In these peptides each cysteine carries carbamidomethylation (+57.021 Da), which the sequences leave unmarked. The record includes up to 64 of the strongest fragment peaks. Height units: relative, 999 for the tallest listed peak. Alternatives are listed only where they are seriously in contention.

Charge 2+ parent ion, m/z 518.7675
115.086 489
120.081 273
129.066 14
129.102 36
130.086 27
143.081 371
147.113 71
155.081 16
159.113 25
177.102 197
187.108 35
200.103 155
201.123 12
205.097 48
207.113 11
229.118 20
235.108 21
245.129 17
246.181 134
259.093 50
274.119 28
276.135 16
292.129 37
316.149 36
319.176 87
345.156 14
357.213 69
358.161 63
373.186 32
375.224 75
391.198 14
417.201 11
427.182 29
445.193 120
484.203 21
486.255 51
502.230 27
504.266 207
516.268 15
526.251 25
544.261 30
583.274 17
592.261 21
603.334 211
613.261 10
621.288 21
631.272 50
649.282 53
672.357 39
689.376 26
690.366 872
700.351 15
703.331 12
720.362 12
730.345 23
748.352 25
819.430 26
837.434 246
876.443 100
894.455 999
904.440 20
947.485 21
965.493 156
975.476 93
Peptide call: AAGFSVEEVK
Est. probability: 99%
Other contenders: n/a
Mods: none; Formula: C46H73N11O16; Calculated monoisotopic mass: 1035.5237 Da; Precursor error: -3.1 ppm; Backbone bonds with an ion: 9 of 9; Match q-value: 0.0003; Order taken from the database: none
Peak assignments:
m/z 115.086: a2
m/z 120.081: imm F
m/z 129.066: int. AG
m/z 129.102: y1-H2O
m/z 130.086: y1-NH3
m/z 143.081: b2
m/z 147.113: y1
m/z 159.113: int. SV-CO
m/z 177.102: int. GF-CO
m/z 187.108: int. SV
m/z 200.103: b3
m/z 201.123: int. VE-CO
m/z 205.097: int. GF
m/z 207.113: int. FS-CO
m/z 229.118: int. VE
m/z 235.108: int. FS
m/z 246.181: y2
m/z 259.093: int. EE
m/z 274.119: int. GFS-H2O
m/z 276.135: int. AGF
m/z 292.129: int. GFS
m/z 316.149: int. SVE
m/z 357.213: y3-H2O
m/z 358.161: int. VEE
m/z 375.224: y3
m/z 391.198: int. GFSV
m/z 445.193: int. SVEE
m/z 486.255: y4-H2O
m/z 504.266: y4
m/z 603.334: y5
m/z 672.357: y6-H2O
m/z 690.366: y6
m/z 819.430: y7-H2O
m/z 837.434: y7
m/z 876.443: y8-H2O
m/z 894.455: y8
m/z 947.485: y9-H2O
m/z 965.493: y9

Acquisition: Proteolysis was carried out with trypsin. MS/MS acquired on Orbitrap Exploris 480.